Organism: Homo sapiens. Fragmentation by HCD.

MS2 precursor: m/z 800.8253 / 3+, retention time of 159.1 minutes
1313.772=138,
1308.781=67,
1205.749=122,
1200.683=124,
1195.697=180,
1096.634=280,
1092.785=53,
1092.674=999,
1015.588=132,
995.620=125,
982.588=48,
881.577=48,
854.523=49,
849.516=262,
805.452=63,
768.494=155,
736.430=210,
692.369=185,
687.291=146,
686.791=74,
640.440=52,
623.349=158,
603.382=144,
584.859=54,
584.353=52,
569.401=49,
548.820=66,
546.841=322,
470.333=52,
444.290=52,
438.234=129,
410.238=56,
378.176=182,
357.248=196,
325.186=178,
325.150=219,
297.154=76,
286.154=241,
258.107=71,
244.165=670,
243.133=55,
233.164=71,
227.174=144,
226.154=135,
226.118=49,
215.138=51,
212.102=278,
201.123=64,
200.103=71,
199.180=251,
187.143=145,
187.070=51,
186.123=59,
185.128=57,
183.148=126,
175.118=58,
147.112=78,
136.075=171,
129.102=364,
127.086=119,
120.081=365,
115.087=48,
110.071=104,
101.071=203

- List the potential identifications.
  KLLGGVTIAQ(deam)GGVLPNIQAVLLPK (confident)

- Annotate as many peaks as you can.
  {"101.071": "imm(Q)", "129.102": "y1-H2O", "147.112": "y1", "226.154": "b5-H2O²⁺", "244.165": "y2", "258.107": "internal AQ(deam)G", "325.186": "internal LPN", "357.248": "y3", "470.333": "y4", "546.841": "y10²⁺", "548.820": "b12²⁺", "569.401": "y5", "603.382": "y11²⁺", "623.349": "internal PNIQAV", "640.440": "y6", "768.494": "y7", "881.577": "y8", "982.588": "b10", "995.620": "y9", "1092.674": "y10", "1096.634": "b12", "1195.697": "b13", "1205.749": "y11", "1308.781": "b14"}

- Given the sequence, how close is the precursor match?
  Calculated m/z 800.8245 implies an error of +1.0 ppm.

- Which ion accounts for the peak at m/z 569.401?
  Ion y5 is the peak at m/z 569.401: the last 5 residues (VLLPK), charge 1+.

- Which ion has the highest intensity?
  The signal at m/z 1092.674 is annotated y10: the last 10 residues (PNIQAVLLPK), charge 1+.